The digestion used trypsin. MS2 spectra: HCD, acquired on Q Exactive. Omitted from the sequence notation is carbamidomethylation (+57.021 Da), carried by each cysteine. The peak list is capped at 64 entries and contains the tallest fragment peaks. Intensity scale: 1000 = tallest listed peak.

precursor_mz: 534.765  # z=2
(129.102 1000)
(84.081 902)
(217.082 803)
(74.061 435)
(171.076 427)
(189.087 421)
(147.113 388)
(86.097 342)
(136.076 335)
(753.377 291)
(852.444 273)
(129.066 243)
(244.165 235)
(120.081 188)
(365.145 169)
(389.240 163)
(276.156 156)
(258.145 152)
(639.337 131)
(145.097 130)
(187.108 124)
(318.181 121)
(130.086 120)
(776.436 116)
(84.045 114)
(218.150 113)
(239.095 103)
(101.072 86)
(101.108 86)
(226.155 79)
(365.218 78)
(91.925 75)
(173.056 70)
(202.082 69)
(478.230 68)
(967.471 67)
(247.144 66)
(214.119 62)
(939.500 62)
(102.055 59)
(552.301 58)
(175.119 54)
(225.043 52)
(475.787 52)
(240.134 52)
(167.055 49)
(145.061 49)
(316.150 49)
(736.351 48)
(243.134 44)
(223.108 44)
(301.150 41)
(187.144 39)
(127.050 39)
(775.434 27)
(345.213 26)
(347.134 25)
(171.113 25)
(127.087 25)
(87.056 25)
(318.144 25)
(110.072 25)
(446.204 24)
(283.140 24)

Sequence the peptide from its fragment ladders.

The precursor ion (m/z 534.765, charge 2+) has a neutral mass of 1067.515 Da.

y series, read from the C-terminus, starting from water plus a proton (19.018):
y1 147.113: +128.095 = K
y2 276.156: +129.043 = E
y3 389.240: +113.084 = L/I
y4 552.301: +163.061 = Y
y5 639.337: +87.036 = S
y6 753.377: +114.040 = N
y7 852.444: +99.067 = V
y8 967.471: +115.027 = D
Between the last y ion and the whole peptide (MH+): 101.05 = T

From the N-terminus, the b series, with one proton (1.007) as its origin:
b2 217.082: +216.075 = a gap that fits D + T, or E + S (order open)
b3 316.150: +99.068 = V

TDVNSYIEK, calculated mass 1067.514 Da, is the peptide that was matched. Note that the steps do not separate L from I.

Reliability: 0.99
What each peak is:
a1 74.061
immonium E-H2O 84.045
immonium K-NH3 84.081
immonium L/I 86.097
immonium N 87.056
immonium K 101.108
immonium E 102.055
y1-H2O 129.102
y1-NH3 130.086
immonium Y 136.076
y1 147.113
a2 189.087
int(NS) 202.082
int(VN) 214.119
b2 217.082
int(IE) 243.134
y2-H2O 258.145
y2 276.156
int(VNS-H2O) 283.140
int(VNS) 301.150
b3 316.150
int(NSY-H2O) 347.134
int(NSY) 365.145
y3 389.240
int(NSYI) 478.230
y4 552.301
y5 639.337
y6-NH3 736.351
y6 753.377
y7 852.444
y8 967.471